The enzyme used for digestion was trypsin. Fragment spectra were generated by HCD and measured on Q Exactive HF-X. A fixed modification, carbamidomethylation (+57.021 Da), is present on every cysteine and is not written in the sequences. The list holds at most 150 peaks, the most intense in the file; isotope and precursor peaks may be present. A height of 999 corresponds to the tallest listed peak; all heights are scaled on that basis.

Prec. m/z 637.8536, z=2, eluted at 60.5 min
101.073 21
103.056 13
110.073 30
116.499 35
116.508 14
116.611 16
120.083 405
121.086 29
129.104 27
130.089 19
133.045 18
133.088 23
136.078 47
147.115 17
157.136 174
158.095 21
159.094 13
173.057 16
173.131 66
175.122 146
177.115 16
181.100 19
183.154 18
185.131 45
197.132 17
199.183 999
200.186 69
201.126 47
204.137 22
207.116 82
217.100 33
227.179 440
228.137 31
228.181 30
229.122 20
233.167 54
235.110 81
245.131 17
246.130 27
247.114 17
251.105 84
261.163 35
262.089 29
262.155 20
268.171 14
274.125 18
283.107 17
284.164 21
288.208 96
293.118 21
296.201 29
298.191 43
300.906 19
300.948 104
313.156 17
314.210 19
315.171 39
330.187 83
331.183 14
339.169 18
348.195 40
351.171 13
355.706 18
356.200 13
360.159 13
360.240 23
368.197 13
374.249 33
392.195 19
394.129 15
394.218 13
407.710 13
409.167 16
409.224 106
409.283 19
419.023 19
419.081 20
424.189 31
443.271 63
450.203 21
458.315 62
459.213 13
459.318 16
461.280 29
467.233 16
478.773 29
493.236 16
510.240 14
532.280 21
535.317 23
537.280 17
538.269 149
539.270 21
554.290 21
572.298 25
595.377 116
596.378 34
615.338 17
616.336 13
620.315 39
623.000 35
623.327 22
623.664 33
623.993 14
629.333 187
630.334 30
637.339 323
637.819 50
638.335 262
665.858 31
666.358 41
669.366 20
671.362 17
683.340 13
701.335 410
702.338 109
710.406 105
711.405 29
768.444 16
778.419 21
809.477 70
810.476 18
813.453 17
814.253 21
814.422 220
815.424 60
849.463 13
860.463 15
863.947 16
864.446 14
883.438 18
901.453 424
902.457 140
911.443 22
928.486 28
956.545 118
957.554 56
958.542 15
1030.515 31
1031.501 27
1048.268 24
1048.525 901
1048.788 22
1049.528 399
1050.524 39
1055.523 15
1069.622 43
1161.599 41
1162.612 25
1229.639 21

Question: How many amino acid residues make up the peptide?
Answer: Residue count: 10.

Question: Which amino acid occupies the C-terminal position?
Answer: Arginine (R)

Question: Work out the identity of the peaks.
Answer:
m/z 175.122: y1
m/z 262.155: y2
m/z 409.224: y3
m/z 538.269: y4
m/z 701.335: y5
m/z 351.171: y5(2+)
m/z 814.422: y6
m/z 407.710: y6(2+)
m/z 901.453: y7
m/z 1048.525: y8
m/z 227.179: b2
m/z 374.249: b3
m/z 461.280: b4
m/z 158.095: y1-17
m/z 245.131: y2-17
m/z 392.195: y3-17
m/z 883.438: y7-18
m/z 1030.515: y8-18
m/z 1031.501: y8-17
m/z 572.298: y9-18(2+)
m/z 443.271: b4-18
m/z 199.183: a2
m/z 629.333: precursor-17(2+)
m/z 173.131: int(SL-28)
m/z 201.126: int(SL)
m/z 207.116: int(FS-28)
m/z 217.100: int(FS-18)
m/z 233.167: int(IF-28)
m/z 235.110: int(FS)
m/z 261.163: int(IF)
m/z 293.118: int(YE)
m/z 330.187: int(IFS-18)
m/z 348.195: int(IFS)
m/z 493.236: int(SLYE)
m/z 120.083: Imm-F
m/z 136.078: Imm-Y
m/z 121.086: Imm-F+i
m/z 200.186: a2+i
m/z 228.181: b2+i
m/z 539.270: y4+i
m/z 702.338: y5+i
m/z 815.424: y6+i
m/z 902.457: y7+i
m/z 1049.528: y8+i
m/z 1050.524: y8+2i

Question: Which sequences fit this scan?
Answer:
  LIFSLYEFSR - 0.99